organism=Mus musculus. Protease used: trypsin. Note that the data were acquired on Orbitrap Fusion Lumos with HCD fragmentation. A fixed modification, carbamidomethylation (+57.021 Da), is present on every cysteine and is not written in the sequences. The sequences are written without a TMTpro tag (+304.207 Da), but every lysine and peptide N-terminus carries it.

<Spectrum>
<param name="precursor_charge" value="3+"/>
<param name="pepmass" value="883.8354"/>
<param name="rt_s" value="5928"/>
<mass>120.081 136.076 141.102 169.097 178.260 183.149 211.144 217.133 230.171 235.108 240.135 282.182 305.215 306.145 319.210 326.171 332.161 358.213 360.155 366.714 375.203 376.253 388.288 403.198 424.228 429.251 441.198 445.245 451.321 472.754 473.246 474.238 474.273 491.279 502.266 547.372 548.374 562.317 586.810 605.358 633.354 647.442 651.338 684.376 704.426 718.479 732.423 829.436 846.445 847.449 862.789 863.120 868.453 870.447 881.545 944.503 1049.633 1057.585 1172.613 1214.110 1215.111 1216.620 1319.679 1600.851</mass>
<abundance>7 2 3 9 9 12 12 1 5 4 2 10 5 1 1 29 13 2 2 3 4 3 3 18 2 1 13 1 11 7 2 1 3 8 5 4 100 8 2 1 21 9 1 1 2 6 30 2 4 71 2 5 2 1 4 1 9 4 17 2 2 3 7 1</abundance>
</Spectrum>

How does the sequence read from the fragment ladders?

The neutral mass of the precursor (m/z 883.8354, 3+) is 2648.484 Da.

y-ion ladder, read starting at the C-terminus, from H2O plus a proton (19.018):
y1 451.321: +432.303 = K(+304.21)
y2 548.374: +97.053 = P
y3 647.442: +99.068 = V
y4 718.479: +71.037 = A
y5 881.545: +163.066 = Y
y7 1049.633: +168.088 = a gap consistent with A + P
What remains between the final y ion and the whole peptide (MH+)? 1599.86 = a stretch that the mass alone does not identify

b series (read from the N-terminus; start 1.007, a proton):
b1 376.253: +375.246 = A with the terminal +304.21
b2 491.279: +115.026 = D
b3 562.317: +71.038 = A
b4 633.354: +71.037 = A
b5 732.423: +99.069 = V
b6 847.449: +115.026 = D
b7 944.503: +97.054 = P
b8 1057.585: +113.082 = L/I
b9 1172.613: +115.028 = D
b10 1319.679: +147.066 = F
b(n) 1600.851: +281.172 = a stretch that the mass alone does not identify

These singly charged ions give only part of the sequence: ADAAVDPLDF[gap 281.172][gap 168.088]YAVPK. Any L could be I.

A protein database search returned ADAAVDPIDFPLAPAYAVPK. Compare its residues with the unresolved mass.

281.172 = PLA (calculated 281.174)
168.088 = PA (calculated 168.090)
Peptide mass: 2648.471 Da (calculated).

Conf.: confident
Peak annotations: immonium F 120.081; immonium Y 136.076; int(AP-CO) 141.102; int(AP) 169.097; int(PI-CO) 183.149; int(PI) 211.144; int(AY) 235.108; int(APA) 240.135; int(PLA) 282.182; intact tag 305.215; int(AYA) 306.145; int(DPI) 326.171; int(PAY) 332.161; int(FPL) 358.213; int(DFP) 360.155; b1 376.253; int(APAY) 403.198; int(FPLA) 429.251; int(DPID) 441.198; y1 451.321; b2 491.279; int(PAYAV) 502.266; y2 548.374; b3 562.317; a4 605.358; b4 633.354; y3 647.442; a5 704.426; y4 718.479; b5 732.423; b6-H2O 829.436; b6 847.449; y5 881.545; b7 944.503; y7 1049.633; b8 1057.585; b9 1172.613; b10 1319.679; b13 1600.851